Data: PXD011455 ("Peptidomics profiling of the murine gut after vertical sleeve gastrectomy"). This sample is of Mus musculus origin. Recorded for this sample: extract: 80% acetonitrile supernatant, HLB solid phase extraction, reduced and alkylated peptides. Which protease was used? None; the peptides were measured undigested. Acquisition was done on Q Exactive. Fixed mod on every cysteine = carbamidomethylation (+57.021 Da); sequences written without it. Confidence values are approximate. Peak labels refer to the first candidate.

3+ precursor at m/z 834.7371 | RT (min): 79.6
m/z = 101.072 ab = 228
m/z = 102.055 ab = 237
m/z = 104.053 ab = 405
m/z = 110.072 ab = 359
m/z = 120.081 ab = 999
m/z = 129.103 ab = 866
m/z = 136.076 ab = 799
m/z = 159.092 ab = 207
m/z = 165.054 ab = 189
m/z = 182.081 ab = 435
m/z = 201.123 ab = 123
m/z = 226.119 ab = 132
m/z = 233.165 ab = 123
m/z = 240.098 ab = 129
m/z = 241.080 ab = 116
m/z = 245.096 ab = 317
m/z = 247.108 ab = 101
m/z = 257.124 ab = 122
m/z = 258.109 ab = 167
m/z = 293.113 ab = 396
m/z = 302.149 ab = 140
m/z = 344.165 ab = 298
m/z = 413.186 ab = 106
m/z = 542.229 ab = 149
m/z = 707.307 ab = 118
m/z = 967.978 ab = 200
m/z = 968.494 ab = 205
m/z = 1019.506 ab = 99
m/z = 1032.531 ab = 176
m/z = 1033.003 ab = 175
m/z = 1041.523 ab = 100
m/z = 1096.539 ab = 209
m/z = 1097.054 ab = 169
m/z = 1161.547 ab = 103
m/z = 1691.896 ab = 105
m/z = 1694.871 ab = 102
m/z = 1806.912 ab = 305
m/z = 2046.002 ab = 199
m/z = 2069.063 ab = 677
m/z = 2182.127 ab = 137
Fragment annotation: y1 +Y 182.081, b2 +[Acetyl]-AM 245.096, b3 +V 344.165, b6 +SEF 707.307, b15 1806.912, b16(2+) +Q 967.978, b17(2+) +E 1032.531, b18(2+) +Q 1096.539, y2-H2O 293.113, b4-H2O 413.186, b5-H2O 542.229, b17-H2O 2046.002, internal QE-H2O 240.098, internal QE 258.109, immonium Q 101.072, immonium E 102.055, immonium M 104.053, immonium F 120.081, immonium Y 136.076
Proposed peptide: [Acetyl]-AMVSEFLKQARFLENQEQEY
Certainty: probable
Alternative assignments: none
Modifications: acetylation on the N-terminus
Theoretical neutral mass: 2501.1897 Da
Backbone bonds with an ion: 8 of 19
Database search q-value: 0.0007
From protein: Annexin A1 (Anxa1, P10107)
Location: 2-21
Order taken from the database: A1-M2, S4-F6, L7-N15